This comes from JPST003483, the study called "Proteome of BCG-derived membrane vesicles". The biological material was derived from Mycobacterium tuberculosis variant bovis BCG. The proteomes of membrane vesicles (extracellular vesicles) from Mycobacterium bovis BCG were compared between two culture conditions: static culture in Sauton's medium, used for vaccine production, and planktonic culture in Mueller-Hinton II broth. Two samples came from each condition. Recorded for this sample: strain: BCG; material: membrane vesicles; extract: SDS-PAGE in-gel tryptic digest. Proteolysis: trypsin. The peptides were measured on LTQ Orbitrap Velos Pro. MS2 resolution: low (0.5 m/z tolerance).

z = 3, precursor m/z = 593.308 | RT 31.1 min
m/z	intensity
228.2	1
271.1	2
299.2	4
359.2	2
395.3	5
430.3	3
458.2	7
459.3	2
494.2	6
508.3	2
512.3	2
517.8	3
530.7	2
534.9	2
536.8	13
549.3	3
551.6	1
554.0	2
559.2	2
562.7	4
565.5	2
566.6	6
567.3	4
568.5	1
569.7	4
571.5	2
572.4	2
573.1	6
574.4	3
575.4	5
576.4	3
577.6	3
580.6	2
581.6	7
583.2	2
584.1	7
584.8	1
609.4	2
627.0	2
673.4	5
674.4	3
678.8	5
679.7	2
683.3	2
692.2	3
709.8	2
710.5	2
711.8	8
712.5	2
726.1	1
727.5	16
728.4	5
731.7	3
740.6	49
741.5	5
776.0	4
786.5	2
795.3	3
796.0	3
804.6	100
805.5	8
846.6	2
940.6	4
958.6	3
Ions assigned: 299.2: b4 | 395.3: y3 | 536.8: y14+++ | 740.6: y12++ | 776.0: y13++ | 804.6: y14++
Best match: AVGAPQM(ox)HLFTTLGYR [99%]
Mods: oxidation on M7
Monoisotopic mass: 1776.8981 Da
Matched intensity: 47%
Neutral mass: 1776.902 Da
Order taken from the database: A1-V2, P5-L13, G14-R16